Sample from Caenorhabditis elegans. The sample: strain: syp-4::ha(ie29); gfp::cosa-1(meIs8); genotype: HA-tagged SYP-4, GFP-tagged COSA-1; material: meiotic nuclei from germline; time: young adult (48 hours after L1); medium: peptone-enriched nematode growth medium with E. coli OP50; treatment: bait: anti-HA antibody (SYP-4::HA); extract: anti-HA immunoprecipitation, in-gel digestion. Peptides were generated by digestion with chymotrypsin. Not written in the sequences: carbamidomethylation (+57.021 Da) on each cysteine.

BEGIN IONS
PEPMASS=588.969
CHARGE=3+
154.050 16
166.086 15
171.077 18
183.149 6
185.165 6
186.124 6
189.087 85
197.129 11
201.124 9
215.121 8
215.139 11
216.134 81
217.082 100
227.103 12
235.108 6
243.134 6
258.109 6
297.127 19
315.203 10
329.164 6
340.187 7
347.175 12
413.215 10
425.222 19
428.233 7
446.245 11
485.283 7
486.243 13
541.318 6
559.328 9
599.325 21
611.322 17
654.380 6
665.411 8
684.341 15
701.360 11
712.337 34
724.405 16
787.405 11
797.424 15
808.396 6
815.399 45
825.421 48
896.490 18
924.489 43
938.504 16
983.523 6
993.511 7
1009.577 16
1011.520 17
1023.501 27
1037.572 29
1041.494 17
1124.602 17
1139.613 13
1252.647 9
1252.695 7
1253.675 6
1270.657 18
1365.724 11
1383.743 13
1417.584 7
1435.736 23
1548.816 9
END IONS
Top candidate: SEISQRNPELVSKMF
Confidence: 0.99
Chemical formula: C76H125N21O25S
Theoretical neutral mass: 1763.8876 Da
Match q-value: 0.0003
Source protein: Nucleolar protein dao-5 (dao-5, Q9XVS4)
Stretches of unproven order: S1-E2, S4-R6, P8-E9, V11-S12
Fragment annotation:
- y1, 166.086
- y2, 297.127
- y3, 425.222
- y5, 611.322
- y6, 724.405
- y12, 1435.736
- y13, 1548.816
- b2, 217.082
- b6, 701.360
- b7, 815.399
- b9, 1041.494
- a2, 189.087
- a7, 787.405
- VSK internal, 315.203
- SKM-18 internal, 329.164
- PEL internal, 340.187
- SKM internal, 347.175
- VSKM internal, 446.245
- ISQR internal, 485.283
- SQRN internal, 486.243
- PELVSK internal, 654.380